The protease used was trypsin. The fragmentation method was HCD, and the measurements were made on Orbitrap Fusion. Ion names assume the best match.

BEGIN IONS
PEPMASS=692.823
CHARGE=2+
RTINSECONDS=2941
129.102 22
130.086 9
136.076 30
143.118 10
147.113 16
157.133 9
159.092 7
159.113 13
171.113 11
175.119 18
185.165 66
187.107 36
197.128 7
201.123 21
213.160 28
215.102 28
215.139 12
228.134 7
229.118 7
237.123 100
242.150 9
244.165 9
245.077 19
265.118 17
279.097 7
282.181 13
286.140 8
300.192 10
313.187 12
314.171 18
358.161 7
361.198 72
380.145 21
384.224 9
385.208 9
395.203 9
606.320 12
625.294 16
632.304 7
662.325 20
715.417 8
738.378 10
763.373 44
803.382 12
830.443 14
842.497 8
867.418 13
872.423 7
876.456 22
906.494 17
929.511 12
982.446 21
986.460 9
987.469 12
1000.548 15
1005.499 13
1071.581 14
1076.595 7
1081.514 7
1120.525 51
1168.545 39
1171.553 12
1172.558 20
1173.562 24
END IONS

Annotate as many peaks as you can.
  175.119 y1 +R
  361.198 y2 +W
  662.325 y5 +SVD
  763.373 y6 +T
  876.456 y7 +L
  1005.499 y8 +E
  1120.525 y9 +D
  265.118 b2 +TY
  380.145 b3 +D
  237.123 a2
  358.161 int. DEL
  136.076 Imm-Y
  159.092 Imm-W

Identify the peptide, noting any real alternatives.
TYDELTSVDWR
Probability correct: 99%

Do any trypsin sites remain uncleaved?
Zero.

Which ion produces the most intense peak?
The m/z 237.123 peak is a2, meaning the first 2 residues (TY), charge 1+, minus CO.

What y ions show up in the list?
y1, y2, y5, y6, y7, y8 and y9.

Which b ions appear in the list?
b2 and b3.